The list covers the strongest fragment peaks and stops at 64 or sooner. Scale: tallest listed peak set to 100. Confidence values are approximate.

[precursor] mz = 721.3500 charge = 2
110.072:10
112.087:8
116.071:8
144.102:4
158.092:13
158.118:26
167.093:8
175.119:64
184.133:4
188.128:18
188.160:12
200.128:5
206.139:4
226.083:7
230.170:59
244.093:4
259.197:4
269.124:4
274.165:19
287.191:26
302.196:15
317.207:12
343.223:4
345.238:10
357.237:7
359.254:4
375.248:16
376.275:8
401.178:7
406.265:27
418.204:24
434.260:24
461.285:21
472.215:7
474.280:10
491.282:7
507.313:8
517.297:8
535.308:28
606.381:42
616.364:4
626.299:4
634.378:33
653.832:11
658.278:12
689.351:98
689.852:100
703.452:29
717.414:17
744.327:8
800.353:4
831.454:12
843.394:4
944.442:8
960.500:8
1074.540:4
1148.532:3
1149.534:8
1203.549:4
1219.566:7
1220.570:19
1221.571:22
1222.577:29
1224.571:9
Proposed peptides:
1. (tmt)-GFTVM(ox)NENER	99%
Modified residues: a TMT 6/10/11-plex tag on the N-terminus and oxidation on M5
Elemental formula: C57[13C]4H97N16[15N]O21S
Matched intensity: 61%
Backbone bonds with an ion: 6 of 9
Source protein: Choline-phosphate cytidylyltransferase A (Pcyt1a, P49586)
Residues: 123-132
Species: Mus musculus
Interpreted peaks:
112.087: Imm-R-NH3
158.092: y1-NH3
175.119: y1
230.170: tag ion
259.197: a1
287.191: b1
401.178: y3-NH3
406.265: a2
418.204: y3
434.260: b2
507.313: a3
517.297: b3-H2O
535.308: b3
606.381: a4
616.364: b4-H2O
634.378: b4
689.351: parent-CH4SO^2+
689.852: parent-CH4SO^2+ iso1
717.414: b5-CH4SO
744.327: y6-CH4SO
831.454: b6-CH4SO
843.394: y7-CH4SO
944.442: y8-CH4SO
960.500: b7-CH4SO
1074.540: b8-CH4SO

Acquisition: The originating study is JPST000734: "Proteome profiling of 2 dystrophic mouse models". Taxon: Mus musculus. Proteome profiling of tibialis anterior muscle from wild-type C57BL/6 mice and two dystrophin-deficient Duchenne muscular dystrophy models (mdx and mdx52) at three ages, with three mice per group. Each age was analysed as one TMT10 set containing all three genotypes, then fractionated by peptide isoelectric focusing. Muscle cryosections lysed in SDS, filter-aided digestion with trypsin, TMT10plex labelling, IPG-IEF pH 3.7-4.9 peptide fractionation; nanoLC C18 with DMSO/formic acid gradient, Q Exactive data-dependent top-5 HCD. The sample: strain: C57BL/6 background; material: tibialis anterior muscle; health: mixed: healthy and Duchenne muscular dystrophy models; multiplexed genotypes: wild type, mdx, mdx52 (3 mice each); fraction: IEF fraction 58. Proteins were digested with trypsin. Instrument used: Q Exactive. Fragmentation used: HCD.